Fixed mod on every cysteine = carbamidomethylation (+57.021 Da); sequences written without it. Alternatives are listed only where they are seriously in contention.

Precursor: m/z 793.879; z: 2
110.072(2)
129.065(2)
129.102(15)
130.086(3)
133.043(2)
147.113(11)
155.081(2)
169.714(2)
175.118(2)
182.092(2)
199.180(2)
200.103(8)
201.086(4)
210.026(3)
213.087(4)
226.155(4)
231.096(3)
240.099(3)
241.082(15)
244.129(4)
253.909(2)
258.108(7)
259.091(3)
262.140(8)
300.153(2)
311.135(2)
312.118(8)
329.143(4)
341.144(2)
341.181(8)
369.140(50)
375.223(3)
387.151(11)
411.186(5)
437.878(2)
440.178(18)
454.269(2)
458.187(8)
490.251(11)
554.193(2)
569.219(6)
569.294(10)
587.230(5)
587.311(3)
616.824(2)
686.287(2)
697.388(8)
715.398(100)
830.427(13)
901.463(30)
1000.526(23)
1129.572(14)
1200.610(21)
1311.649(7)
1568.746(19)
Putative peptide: EEQAEVADPKDLDK, 99%
PTMs: none; Backbone bonds with an ion: 11 of 13; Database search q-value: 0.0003; Order not shown by the fragments: P9-K10
Identified fragments:
129.102 y1-H2O
130.086 y1-NH3
147.113 y1
200.103 internal QA
201.086 internal AE
213.087 internal DP
226.155 internal PK
231.096 a2
240.099 internal EQ-H2O
241.082 b2-H2O
244.129 y2-H2O
258.108 internal EQ
259.091 b2
262.140 y2
300.153 internal AEV
311.135 internal EQA-H2O
329.143 internal EQA
341.181 internal DPK
369.140 b3-H2O
375.223 y3
387.151 b3
440.178 b4-H2O
454.269 internal PKDL
458.187 b4
490.251 y4
569.219 b5-H2O
569.294 internal PKDLD
587.230 b5
697.388 y6-H2O
715.398 y6
830.427 y7
901.463 y8
1000.526 y9
1129.572 y10
1200.610 y11
1311.649 y12-NH3

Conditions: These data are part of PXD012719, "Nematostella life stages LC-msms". The sample derives from Nematostella vectensis. Digest: trypsin. The data come from Q Exactive. The peak lists were processed by MaxQuant, which moves fragments of known charge to their 1+ m/z.